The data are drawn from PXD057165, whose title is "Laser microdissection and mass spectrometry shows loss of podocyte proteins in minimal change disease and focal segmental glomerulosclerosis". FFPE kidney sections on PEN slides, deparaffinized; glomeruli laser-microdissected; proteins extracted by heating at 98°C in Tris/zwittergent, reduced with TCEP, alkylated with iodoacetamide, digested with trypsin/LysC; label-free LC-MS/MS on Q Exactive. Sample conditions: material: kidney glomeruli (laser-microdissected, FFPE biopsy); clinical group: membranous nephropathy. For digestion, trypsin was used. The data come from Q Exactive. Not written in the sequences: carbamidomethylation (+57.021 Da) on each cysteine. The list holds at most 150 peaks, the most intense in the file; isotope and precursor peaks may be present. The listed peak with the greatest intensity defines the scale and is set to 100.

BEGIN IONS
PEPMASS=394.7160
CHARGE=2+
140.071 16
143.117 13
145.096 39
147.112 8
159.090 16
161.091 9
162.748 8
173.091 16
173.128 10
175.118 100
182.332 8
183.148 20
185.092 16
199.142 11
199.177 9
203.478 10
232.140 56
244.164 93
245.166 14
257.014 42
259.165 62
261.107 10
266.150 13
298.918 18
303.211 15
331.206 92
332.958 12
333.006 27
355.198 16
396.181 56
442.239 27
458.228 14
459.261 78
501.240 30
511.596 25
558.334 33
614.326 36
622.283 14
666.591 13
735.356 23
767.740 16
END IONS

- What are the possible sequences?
  ETVQVGR
Confidence: 0.95
Could also be: none

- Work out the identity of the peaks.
  y1 (175.118), y3 (331.206), y4 (459.261), y2 (232.140), b6 (614.326), y5 (558.334), y4-NH3 (442.239), b4 (458.228)

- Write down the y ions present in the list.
  y1, y2, y3, y4 and y5.